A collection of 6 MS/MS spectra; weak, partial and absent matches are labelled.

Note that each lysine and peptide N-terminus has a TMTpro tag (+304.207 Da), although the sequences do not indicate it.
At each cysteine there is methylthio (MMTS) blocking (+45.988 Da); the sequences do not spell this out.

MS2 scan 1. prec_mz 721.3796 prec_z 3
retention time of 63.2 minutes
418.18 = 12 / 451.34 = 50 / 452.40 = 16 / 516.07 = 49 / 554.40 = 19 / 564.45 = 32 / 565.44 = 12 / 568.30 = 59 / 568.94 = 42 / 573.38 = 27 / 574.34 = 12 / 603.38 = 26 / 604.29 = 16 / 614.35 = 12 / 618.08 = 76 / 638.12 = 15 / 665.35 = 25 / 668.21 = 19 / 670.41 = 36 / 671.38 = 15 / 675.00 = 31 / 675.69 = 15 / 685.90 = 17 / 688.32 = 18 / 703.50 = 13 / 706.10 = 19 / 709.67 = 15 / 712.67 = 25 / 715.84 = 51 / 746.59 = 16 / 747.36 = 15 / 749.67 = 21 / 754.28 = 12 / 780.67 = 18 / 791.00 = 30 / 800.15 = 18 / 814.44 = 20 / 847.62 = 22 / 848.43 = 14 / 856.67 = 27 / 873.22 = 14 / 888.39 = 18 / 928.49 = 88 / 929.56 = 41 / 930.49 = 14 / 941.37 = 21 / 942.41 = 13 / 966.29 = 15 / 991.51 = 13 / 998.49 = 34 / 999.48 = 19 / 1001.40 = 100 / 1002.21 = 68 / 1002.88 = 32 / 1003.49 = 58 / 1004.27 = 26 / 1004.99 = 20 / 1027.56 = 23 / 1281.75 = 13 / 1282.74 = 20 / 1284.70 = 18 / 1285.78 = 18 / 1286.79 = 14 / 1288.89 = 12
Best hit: YSN(+0.98)SALGHVNCTIK
Certainty: fairly confident
Competing matches: none in contention
Backbone bonds with an ion: 10 of 13
Residues whose order the peaks leave open: Y1-N3, L6-G7
Assignments: 928.49 -> y5, 618.08 -> b9++, 568.30 -> b8++, 451.34 -> y1, 929.56 -> y5 isotope, 670.41 -> b3, 998.49 -> b7, 564.45 -> y2, 675.00 -> b10++, 791.00 -> b12-H2O++, 856.67 -> b13++, 665.35 -> y3, 1027.56 -> y6, 749.67 -> b11++, 814.44 -> y4, 668.21 -> y9++, 999.48 -> b7 isotope, 800.15 -> b12++, 452.40 -> y1 isotope, 671.38 -> b3 isotope, 703.50 -> y10++, 565.44 -> y2 isotope

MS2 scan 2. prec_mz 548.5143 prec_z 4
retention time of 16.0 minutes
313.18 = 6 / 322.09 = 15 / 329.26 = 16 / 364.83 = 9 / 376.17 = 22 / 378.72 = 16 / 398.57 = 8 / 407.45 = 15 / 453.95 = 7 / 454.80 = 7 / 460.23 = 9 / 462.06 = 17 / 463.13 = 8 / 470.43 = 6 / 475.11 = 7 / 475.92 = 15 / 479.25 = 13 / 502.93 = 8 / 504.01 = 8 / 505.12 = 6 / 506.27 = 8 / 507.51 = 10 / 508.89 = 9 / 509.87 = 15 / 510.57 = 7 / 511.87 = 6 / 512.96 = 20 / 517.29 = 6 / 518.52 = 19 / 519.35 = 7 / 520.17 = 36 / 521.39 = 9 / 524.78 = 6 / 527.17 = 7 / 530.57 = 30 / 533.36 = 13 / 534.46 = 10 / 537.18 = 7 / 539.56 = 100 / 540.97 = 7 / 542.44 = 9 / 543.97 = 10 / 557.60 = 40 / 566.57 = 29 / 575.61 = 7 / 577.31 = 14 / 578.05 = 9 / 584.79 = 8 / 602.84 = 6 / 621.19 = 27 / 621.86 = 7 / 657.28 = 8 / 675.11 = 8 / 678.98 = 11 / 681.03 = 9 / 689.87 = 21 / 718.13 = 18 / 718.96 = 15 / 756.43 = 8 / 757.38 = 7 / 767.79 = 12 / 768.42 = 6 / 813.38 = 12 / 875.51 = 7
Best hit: HGSGLGHSSSHGQ(+0.98)HGSGSGR
Certainty: fairly confident
Competing matches: none in contention
Backbone bonds with an ion: 7 of 19
Residues whose order the peaks leave open: G2-L5, S8-Q13, G15-S16, G17-R20
Assignments: 520.17 -> y6, 621.19 -> y13++, 376.17 -> y4, 689.87 -> y14++, 718.13 -> y15++, 378.72 -> b5++, 329.26 -> y7++, 475.92 -> b7++, 407.45 -> b6++, 813.38 -> b6, 767.79 -> b13++, 543.97 -> p-H2O++++, 578.05 -> y12++ or y19-H2O+++, 657.28 -> y7, 756.43 -> b5, 875.51 -> y19++

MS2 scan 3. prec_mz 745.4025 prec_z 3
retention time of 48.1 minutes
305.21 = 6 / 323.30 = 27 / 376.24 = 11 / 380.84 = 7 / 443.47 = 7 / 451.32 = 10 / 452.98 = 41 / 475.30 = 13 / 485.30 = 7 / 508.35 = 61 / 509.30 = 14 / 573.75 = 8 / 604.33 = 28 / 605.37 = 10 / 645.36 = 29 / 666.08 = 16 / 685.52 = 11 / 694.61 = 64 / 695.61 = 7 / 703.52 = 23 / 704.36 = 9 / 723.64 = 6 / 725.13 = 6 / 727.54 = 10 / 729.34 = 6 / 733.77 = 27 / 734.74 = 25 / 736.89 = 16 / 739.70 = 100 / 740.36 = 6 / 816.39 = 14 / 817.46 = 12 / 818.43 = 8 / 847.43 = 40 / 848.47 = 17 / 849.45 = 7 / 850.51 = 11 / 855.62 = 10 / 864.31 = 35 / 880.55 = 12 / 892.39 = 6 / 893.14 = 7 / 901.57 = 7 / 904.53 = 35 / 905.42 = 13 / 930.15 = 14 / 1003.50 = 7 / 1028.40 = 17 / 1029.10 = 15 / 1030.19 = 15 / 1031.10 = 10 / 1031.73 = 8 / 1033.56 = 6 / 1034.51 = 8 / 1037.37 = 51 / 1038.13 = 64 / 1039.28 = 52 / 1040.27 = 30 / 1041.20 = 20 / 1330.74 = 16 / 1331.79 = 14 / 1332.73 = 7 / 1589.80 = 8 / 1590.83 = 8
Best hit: unidentified

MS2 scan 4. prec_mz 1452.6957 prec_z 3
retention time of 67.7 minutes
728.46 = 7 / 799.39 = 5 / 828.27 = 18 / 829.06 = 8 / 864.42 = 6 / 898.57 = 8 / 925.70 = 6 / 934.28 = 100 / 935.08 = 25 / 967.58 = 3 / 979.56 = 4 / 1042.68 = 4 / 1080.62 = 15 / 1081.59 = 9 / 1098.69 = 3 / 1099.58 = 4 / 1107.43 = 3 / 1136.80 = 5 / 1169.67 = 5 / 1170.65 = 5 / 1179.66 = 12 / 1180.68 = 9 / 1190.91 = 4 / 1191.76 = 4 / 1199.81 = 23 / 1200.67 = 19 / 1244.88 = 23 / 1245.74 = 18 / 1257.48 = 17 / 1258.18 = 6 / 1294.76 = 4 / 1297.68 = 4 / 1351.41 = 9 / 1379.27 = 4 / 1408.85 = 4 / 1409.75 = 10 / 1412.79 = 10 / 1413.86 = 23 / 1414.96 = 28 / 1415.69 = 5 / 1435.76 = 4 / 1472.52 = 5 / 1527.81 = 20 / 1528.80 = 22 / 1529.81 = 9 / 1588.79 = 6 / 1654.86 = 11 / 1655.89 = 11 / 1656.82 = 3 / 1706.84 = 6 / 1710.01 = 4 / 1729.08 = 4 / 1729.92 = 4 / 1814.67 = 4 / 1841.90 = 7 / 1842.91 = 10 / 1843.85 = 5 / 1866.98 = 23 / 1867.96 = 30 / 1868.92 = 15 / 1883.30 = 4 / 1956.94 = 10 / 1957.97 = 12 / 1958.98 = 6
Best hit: ASAGHAVSIAQDDAGADDWETDPDFVN(+0.98)DVSEKEQR via the M+1 peak
Certainty: leaning
Competing matches: ASAGHAVSIAQDDAGADDWETDPDFVNDVSEKEQR via the M+2 peak, doubtful
Either deamidation, or the instrument picked a heavier isotope.
Assignments for the first candidate: 934.28 -> y13++, 1867.96 -> y13, 1414.96 -> y22++, 1244.88 -> b22++, 1528.80 -> b13 isotope, 1527.81 -> b13, 828.27 -> b15++ or y11++, 1257.48 -> y18++, 1868.92 -> y13 isotope, 1080.62 -> y6, 1957.97 -> b18 isotope, 1179.66 -> y7, 1655.89 -> y11 or b15, 1956.94 -> b18, 1412.79 -> b12, 1842.91 -> b17 isotope, 1409.75 -> y9, 1081.59 -> y6 isotope, 1180.68 -> y7 isotope, 898.57 -> b7, 1841.90 -> b17, 728.46 -> b5, 1588.79 -> b28++, 1169.67 -> b10, 1136.80 -> b20++, 799.39 -> b6, 1042.68 -> y15++, 1379.27 -> y21++, 1294.76 -> y8, 1297.68 -> b11, 1098.69 -> b9, 967.58 -> b8-H2O

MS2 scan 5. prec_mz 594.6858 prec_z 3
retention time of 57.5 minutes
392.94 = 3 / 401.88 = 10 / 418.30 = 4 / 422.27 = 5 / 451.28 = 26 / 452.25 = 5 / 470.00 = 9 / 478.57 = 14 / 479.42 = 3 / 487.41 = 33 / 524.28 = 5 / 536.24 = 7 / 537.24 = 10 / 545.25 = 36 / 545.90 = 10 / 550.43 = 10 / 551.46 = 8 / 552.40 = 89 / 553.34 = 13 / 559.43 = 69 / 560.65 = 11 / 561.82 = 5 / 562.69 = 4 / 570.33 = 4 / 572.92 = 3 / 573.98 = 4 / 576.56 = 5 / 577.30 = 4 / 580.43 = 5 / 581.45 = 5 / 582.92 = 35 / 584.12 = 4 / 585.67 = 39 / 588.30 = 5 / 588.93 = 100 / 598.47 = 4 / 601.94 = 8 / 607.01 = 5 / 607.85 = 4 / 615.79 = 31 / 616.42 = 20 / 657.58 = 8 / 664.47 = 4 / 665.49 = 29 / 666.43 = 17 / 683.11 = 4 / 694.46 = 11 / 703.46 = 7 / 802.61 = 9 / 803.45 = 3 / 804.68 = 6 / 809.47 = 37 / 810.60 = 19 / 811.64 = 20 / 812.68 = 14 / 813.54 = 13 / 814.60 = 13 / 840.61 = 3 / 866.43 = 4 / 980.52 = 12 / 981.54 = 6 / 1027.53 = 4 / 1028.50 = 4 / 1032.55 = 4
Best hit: LYLN(+0.98)GNHLTK
Certainty: confident
Competing matches: none in contention
Backbone bonds with an ion: 8 of 9
Residues whose order the peaks leave open: Y2-L3
Assignments: 588.93 -> p-H2O+++, 552.40 -> y2, 559.43 -> b7++, 809.47 -> b4, 545.25 -> y7++, 487.41 -> y6++, 615.79 -> b8++, 665.49 -> y3, 451.28 -> y1, 810.60 -> b4 isotope, 980.52 -> b6, 694.46 -> b3, 401.88 -> y4++, 550.43 -> b7-H2O++, 802.61 -> y4, 981.54 -> b6 isotope, 452.25 -> y1 isotope, 418.30 -> b1, 866.43 -> b5, 803.45 -> y4 isotope

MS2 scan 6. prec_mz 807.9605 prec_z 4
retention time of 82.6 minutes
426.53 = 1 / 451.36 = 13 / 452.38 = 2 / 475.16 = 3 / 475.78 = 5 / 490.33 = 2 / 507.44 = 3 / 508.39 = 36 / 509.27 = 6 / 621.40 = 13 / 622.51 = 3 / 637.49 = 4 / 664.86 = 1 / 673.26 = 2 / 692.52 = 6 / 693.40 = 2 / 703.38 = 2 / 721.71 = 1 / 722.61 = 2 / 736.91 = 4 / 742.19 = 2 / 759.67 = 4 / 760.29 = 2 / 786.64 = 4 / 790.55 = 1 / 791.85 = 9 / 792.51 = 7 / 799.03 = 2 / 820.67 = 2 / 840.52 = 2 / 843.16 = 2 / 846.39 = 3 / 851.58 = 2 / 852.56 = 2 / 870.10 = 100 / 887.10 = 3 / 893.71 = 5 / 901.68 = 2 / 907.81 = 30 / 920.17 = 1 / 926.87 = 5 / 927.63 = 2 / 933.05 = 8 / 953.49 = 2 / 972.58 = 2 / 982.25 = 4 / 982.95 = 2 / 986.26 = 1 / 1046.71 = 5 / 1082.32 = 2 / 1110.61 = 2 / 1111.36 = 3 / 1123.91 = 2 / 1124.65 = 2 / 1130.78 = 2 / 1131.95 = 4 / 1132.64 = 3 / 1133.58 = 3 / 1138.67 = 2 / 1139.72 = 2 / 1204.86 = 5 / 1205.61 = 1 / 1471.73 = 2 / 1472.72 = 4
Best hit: VLSVCPSNKPAIVEAGGMQALGK via the M+1 peak
Certainty: confident
Competing matches: none in contention
Backbone bonds with an ion: 9 of 22
Residues whose order the peaks leave open: V1-K9, P10-V13, G16-M18
Assignments: 508.39 -> y2, 621.40 -> y3, 451.36 -> y1, 791.85 -> b9++, 509.27 -> y2 isotope, 692.52 -> y4, 1046.71 -> b14++, 1204.86 -> b18++, 982.25 -> b13++, 1133.58 -> b8-NH3, 622.51 -> y3 isotope, 1132.64 -> b8-H2O, 1082.32 -> b15++, 490.33 -> y2-H2O, 693.40 -> y4 isotope, 452.38 -> y1 isotope

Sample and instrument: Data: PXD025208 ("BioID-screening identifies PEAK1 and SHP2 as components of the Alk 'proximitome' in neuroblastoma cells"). Sample species: Homo sapiens. Recorded for this sample: strain: neuroblastoma cell line expressing inducible ALK-BirA*; material: cells; extract: streptavidin pull-down of biotinylated proteins. Peptides were generated by digestion with trypsin. Data were collected with CID fragmentation on Orbitrap Fusion Lumos. Low-resolution MS/MS; allow 0.5 m/z on fragment masses.